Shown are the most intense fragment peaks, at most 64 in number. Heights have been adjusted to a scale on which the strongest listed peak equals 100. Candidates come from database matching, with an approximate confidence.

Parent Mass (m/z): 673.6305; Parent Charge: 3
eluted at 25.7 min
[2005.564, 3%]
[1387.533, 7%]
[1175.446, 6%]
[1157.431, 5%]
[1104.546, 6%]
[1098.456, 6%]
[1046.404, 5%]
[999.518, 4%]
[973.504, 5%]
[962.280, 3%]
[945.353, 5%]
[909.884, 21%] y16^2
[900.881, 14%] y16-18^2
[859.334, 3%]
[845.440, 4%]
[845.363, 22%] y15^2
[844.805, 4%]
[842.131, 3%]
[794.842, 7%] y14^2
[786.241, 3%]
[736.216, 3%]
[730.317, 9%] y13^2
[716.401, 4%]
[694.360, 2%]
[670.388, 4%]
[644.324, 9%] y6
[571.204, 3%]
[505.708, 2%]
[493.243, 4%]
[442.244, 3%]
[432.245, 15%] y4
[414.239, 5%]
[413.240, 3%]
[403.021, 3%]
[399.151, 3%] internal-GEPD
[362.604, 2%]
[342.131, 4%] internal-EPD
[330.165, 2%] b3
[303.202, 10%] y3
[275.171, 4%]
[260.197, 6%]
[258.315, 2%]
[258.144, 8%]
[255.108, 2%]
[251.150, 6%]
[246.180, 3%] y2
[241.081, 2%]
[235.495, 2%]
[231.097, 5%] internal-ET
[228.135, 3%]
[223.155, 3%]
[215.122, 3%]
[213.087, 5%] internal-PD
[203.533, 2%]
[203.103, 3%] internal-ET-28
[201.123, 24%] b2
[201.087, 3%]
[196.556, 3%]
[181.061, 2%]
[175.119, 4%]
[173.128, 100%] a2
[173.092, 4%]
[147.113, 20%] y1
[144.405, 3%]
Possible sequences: {"SLETENDEDRGEPDEGVK": "near certain, 99%"}
Modifications: none
Molecular formula: C80H127N23O38
Calculated mass: 2017.8712 Da
Mass error: -0.8 ppm
Share of listed intensity explained: 62%

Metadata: The sample under study is from Sparus aurata. Recorded for this sample: material: liver; trial: overcrowding; time: 54 days. Peptides were produced with trypsin as the protease. Instrument | Q Exactive.